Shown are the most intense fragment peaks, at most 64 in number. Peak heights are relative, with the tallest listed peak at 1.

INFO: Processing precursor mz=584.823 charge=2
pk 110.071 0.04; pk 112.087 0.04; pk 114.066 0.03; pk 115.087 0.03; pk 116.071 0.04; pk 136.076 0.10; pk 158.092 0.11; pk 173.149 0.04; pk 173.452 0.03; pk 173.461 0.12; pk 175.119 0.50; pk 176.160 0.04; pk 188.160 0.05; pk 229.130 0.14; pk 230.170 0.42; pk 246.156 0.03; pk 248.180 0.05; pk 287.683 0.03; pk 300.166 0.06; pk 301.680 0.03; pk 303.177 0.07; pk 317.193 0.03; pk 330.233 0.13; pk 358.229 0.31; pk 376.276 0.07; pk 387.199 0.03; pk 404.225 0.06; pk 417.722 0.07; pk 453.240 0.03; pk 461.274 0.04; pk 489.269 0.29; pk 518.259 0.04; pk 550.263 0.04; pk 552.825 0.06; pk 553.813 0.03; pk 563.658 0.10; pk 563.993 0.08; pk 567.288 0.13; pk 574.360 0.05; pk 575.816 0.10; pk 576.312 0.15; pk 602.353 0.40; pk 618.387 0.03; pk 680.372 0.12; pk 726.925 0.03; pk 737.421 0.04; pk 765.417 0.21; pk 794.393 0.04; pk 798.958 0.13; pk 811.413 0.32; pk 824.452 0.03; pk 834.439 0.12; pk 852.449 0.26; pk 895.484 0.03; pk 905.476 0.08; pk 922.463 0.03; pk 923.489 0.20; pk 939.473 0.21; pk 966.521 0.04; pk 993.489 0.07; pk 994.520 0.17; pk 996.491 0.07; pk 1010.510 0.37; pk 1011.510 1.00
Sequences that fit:
#1 (tmt)-QMIYSAAR [firm, 99%]
Modified residues: a TMT 6/10/11-plex tag on the N-terminus
Explained intensity: 61%
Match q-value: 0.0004
Source protein: Protein PRRC1 (PRRC1, Q96M27)
Position in protein: 423-430
Neutral mass: 1167.631 Da
Order taken from the database: none
Assigned peaks: 112.087: Imm-R-NH3 | 136.076: Imm-Y | 158.092: y1-NH3 | 175.119: y1 | 229.130: y2-NH3 | 230.170: whole tag | 246.156: y2 | 300.166: y3-NH3 | 317.193: y3 | 330.233: a1 | 358.229: b1 | 387.199: y4-NH3 | 404.225: y4 | 461.274: a2 | 489.269: b2 | 550.263: y5-NH3 | 567.288: y5 | 574.360: a3 | 575.816: p-H2O++ | 576.312: p-NH3++ | 602.353: b3 | 680.372: y6 | 737.421: a4 | 765.417: b4 | 794.393: y7-NH3 | 811.413: y7 | 824.452: a5 | 834.439: b5-H2O | 852.449: b5 | 905.476: b6-H2O | 923.489: b6 | 966.521: a7 | 994.520: b7

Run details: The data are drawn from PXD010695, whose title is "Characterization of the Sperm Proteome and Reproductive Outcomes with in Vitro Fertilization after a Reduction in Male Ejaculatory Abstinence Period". The specimen is from Homo sapiens. Sample details: material: sperm from semen; clinical group: normal. The peptides come from proteins digested with trypsin. Instrument and fragmentation method: Orbitrap Fusion, HCD.